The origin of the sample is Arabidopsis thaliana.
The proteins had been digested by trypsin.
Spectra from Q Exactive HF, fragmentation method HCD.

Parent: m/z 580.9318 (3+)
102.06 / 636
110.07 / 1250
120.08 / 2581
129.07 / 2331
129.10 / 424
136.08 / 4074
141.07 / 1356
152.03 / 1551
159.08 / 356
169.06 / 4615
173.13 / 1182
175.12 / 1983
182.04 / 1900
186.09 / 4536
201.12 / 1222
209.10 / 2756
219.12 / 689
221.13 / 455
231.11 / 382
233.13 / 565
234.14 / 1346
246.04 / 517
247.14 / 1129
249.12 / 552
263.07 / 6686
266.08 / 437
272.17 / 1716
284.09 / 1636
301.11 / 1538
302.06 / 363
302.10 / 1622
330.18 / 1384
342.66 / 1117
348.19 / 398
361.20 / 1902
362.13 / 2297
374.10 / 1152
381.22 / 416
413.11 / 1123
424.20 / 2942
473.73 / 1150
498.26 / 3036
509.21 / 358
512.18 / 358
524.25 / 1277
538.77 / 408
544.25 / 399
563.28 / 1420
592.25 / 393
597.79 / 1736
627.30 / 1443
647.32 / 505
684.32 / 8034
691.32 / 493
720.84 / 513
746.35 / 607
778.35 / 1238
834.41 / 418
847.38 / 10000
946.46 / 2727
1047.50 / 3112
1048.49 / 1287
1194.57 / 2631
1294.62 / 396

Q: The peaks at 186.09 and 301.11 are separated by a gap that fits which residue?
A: Between the peaks lies a gap of 115.02, matching aspartate (D), for which the residue mass is 115.03.

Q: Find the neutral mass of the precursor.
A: Mass (neutral) 1739.774 Da, computed as (m/z − 1.00728) × 3.

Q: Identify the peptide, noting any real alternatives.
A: GQDM(+15.99)VFTVYGEHWR
Match probability: 99%
Competing matches: none close

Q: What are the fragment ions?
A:
ion	m/z
y1	175.12
y2	361.20
y3	498.26
y4	627.30
y5	684.32
y5²⁺	342.66
y6	847.38
y6²⁺	424.20
y7	946.46
y7²⁺	473.73
y8	1047.50
y8²⁺	524.25
y9	1194.57
y9²⁺	597.79
y10²⁺	647.32
y11²⁺	720.84
y12²⁺	778.35
b2	186.09
b3	301.11
y12-CH4SO²⁺	746.35
b2-NH3	169.06
b3-NH3	284.09
int TV-CO	173.13
int TV	201.12
int FT-CO	221.13
int FT-H2O	231.11
int VF	247.14
int FT	249.12
int DM(+15.99)	263.07
int VFT-H2O	330.18
int VFT	348.19
int DM(+15.99)VF	509.21
imm E	102.06
imm H	110.07
imm F	120.08
imm Y	136.08